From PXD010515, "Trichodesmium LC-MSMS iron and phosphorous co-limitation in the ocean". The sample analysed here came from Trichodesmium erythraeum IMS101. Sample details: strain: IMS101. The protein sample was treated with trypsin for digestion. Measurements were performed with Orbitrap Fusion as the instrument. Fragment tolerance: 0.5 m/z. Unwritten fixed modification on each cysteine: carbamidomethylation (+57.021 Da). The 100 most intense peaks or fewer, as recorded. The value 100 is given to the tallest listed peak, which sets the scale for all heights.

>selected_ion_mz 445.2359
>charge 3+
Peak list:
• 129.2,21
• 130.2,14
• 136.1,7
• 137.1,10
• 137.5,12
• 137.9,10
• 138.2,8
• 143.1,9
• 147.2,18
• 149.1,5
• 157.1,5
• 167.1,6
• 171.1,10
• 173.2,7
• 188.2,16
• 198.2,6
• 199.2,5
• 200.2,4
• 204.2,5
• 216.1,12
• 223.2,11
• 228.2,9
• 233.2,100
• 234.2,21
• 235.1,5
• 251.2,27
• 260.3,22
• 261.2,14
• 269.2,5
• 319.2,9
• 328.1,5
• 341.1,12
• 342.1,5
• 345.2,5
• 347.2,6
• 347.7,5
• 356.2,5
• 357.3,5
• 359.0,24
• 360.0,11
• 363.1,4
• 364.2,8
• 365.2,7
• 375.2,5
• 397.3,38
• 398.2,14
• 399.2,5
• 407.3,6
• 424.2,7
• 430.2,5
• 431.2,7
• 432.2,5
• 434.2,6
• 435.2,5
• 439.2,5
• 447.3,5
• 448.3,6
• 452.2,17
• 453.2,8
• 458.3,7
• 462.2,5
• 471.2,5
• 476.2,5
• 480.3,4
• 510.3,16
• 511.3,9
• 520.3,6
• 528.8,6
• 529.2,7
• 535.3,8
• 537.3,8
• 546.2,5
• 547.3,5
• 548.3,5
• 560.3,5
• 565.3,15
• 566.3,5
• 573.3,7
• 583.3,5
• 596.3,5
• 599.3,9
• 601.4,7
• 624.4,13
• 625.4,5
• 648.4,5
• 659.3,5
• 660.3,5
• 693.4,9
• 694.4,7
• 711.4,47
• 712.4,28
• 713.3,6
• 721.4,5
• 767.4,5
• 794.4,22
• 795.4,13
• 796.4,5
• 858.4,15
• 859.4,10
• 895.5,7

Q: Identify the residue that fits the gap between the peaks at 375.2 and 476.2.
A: They sit 101.0 apart, and that matches threonine (T) (residue mass 101.0).

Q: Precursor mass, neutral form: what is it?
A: The value is 1332.686 Da, the product of (m/z − 1.00728) and 3.

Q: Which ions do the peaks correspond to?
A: y1 = 147.2 | y2 = 260.3 | y3 = 397.3 | y4 = 510.3 | y5 = 624.4 | y6 = 711.4 | y7 = 858.4 | y8^2 = 480.3 | y9^2 = 537.3 | b3 = 375.2 | b4 = 476.2 | y1-H2O = 129.2 | b4-H2O = 458.3 | a2 = 233.2 | y3 iso1 = 398.2 | y5 iso1 = 625.4 | y6 iso1 = 712.4 | y7 iso1 = 859.4

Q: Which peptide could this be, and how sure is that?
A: FINTM[Oxidation]SNIHLK (prob. 0.99)

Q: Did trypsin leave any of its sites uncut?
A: Zero missed sites.

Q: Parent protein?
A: DUF4231 domain-containing protein (Tery_0373, Q119I2), residues 250 to 260.

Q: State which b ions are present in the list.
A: b3 and b4.